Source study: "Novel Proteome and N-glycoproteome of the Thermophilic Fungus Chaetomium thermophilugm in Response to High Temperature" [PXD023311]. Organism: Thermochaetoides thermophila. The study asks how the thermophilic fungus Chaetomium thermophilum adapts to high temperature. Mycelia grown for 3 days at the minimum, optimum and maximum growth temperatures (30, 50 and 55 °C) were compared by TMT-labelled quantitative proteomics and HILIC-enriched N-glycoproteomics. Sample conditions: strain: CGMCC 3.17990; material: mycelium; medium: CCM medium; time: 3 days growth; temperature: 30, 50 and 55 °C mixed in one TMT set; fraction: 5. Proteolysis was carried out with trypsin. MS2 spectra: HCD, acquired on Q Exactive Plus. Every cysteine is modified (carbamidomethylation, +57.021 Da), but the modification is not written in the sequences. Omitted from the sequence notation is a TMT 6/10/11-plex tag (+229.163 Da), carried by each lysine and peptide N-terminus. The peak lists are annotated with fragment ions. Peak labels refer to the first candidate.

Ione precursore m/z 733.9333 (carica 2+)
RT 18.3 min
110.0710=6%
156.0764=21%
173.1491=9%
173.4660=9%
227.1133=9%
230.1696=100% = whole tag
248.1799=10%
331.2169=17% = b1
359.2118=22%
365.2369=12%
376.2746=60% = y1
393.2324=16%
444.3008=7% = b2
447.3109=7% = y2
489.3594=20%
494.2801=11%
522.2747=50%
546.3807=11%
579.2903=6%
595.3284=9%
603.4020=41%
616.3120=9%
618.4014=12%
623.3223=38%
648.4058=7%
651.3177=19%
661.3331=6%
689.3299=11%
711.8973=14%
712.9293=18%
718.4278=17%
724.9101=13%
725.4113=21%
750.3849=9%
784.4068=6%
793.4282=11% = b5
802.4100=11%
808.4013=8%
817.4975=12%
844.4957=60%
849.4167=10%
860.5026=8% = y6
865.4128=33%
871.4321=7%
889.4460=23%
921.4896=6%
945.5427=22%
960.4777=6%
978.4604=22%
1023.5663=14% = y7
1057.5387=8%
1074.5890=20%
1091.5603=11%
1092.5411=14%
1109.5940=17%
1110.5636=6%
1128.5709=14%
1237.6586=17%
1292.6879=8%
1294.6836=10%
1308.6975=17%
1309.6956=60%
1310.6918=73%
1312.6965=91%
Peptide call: TIYGEVQAK
Estimated probability: 70%
Next best: TIYGEQVAK - 20%
Two adjacent residues could be the other way round.
Probable co-eluting peptide: YETPEELK, 2+, precursor 733.91. Ions: 489.36 = y2; 522.27 = b2; 618.40 = y3; 623.32 = b3; 844.50 = y5; 849.42 = b5; 945.54 = y6; 978.46 = b6; 1074.59 = y7